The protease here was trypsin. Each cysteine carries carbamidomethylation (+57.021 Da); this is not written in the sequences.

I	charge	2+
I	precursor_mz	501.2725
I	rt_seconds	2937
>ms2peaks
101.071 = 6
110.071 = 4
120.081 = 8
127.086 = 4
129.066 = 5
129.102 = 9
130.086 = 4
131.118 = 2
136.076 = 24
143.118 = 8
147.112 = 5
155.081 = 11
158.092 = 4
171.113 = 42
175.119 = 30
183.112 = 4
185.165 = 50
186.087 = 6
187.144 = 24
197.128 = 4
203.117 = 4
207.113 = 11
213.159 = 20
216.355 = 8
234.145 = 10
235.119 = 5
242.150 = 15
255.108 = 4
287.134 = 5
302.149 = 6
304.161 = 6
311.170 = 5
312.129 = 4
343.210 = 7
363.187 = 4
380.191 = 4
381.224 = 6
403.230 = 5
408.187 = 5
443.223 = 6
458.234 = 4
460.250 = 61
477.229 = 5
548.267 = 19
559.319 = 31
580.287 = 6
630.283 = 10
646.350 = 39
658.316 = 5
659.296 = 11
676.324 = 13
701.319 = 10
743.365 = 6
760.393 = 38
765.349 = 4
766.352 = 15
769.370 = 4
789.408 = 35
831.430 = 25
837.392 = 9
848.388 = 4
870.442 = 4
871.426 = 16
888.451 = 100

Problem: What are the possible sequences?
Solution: IGANSVGVER (very strong)

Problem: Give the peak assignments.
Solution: int(GA-CO) = 101.071, int(GA) = 129.066, a2 = 143.118, y1-NH3 = 158.092, b2 = 171.113, y1 = 175.119, int(AN) = 186.087, b3 = 242.150, y2-NH3 = 287.134, y2 = 304.161, y3 = 403.230, b5 = 443.223, y4 = 460.250, y5 = 559.319, y6 = 646.350, y7-NH3 = 743.365, y7 = 760.393, y8 = 831.430, y9-H2O = 870.442, y9-NH3 = 871.426, y9 = 888.451

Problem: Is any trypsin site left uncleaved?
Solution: Count: 0.

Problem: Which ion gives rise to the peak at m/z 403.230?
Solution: m/z 403.230, ion y3, the last 3 residues (VER), charge 1+.